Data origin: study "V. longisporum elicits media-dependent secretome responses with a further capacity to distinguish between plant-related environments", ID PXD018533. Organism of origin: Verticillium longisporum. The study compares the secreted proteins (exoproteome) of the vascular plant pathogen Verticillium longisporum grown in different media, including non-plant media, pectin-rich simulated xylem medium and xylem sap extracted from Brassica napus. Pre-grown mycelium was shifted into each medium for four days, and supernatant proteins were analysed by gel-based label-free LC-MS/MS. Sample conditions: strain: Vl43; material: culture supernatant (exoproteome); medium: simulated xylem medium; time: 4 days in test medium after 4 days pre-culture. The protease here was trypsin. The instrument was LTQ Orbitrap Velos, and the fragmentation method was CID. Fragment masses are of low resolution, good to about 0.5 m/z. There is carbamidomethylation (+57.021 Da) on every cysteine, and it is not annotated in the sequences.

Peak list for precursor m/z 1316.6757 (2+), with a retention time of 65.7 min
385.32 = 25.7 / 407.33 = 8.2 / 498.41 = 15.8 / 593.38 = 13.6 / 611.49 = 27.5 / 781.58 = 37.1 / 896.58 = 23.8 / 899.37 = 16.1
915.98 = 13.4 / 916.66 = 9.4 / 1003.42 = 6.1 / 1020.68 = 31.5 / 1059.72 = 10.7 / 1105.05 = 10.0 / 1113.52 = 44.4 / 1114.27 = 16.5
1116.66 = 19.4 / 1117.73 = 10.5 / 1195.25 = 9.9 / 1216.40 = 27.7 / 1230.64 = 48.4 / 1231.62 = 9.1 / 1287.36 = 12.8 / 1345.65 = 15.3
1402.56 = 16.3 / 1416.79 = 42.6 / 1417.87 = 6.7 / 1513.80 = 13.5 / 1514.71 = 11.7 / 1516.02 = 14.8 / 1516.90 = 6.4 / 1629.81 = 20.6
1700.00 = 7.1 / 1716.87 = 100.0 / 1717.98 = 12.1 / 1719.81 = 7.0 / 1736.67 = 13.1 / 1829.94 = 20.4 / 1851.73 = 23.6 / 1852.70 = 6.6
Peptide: NEYWPLISNVADNGYDGLLIIPR, probability 99%
Modifications: none; Molecular formula: C121H182N30O36; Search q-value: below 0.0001; Precursor neutral mass: 2631.337 Da; Stretches of unproven order: N1-E2, P5-L6, G17-L18, I21-R23
Ion assignments: y16+ at 1716.87; y11+ at 1230.64; y20++ at 1113.52; y13+ at 1416.79; y7+ at 781.58; y19++ at 1020.68; b10+ at 1216.40; y5+ at 611.49; y3+ at 385.32; y8+ at 896.58; b16+ at 1851.73; y15+ at 1629.81; y17+ at 1829.94; y10+ at 1116.66; b12+ at 1402.56; b7-NH3+ at 899.37; y4+ at 498.41; y12+ at 1345.65; y14+ at 1516.02; b4+ or y5-H2O+ at 593.38; b15+ at 1736.67; b11+ at 1287.36; y16+ M+1 at 1717.98; y9+ at 1059.72; y10+ M+1 at 1117.73; y21++ at 1195.25; b7+ at 916.66; y11+ M+1 at 1231.62; b3+ at 407.33; y16-NH3+ at 1700.00; b15-NH3+ at 1719.81; y13+ M+1 at 1417.87; b16+ M+1 at 1852.70; y14+ M+1 at 1516.90; b8+ at 1003.42